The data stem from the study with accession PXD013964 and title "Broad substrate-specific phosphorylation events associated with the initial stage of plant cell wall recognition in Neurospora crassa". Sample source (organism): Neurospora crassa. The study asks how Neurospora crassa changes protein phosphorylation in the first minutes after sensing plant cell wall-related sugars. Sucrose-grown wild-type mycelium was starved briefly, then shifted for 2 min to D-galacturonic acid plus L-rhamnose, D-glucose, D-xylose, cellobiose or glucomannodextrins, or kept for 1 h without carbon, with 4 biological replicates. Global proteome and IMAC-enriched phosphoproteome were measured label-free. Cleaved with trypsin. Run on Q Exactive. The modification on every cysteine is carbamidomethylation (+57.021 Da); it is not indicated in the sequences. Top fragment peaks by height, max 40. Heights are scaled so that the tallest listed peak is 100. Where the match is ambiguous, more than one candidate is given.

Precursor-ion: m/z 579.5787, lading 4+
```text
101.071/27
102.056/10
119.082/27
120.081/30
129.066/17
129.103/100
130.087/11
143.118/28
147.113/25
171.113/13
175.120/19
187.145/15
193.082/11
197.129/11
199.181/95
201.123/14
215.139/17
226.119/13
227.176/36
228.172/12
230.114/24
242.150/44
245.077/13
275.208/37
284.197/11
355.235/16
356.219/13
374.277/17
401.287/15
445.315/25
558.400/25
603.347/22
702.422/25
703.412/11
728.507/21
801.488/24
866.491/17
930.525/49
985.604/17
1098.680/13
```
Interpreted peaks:
m/z 147.113: y1
m/z 275.208: y2
m/z 374.277: y3
m/z 445.315: y4
m/z 558.400: y5
m/z 728.507: y7
m/z 985.604: y9
m/z 1098.680: y10
m/z 866.491: y15++
m/z 930.525: y16++
m/z 129.066: b2
m/z 242.150: b3
m/z 355.235: b4
m/z 129.103: y1-H2O
m/z 130.087: y1-NH3
m/z 101.071: a2
m/z 143.118: GI-CO internal
m/z 171.113: GI internal
m/z 187.145: IT-CO internal
m/z 197.129: IT-H2O internal
m/z 199.181: II-CO internal
m/z 215.139: IT internal
m/z 227.176: II internal
m/z 228.172: VK internal
m/z 230.114: TQ internal
m/z 245.077: DE internal
m/z 284.197: GII internal
m/z 102.056: immonium E
m/z 120.081: immonium F
Candidate: AGIITQDEFNKLEQGLLAVKK
Match probability: 0.99
Mods: none | Calculated monoisotopic mass: 2314.2896 Da | Mass error: -1.7 ppm | Bond coverage: 13 of 20 | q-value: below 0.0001 | Order not shown by the fragments: A1-G2, D7-K11, E13-Q14, G15-L16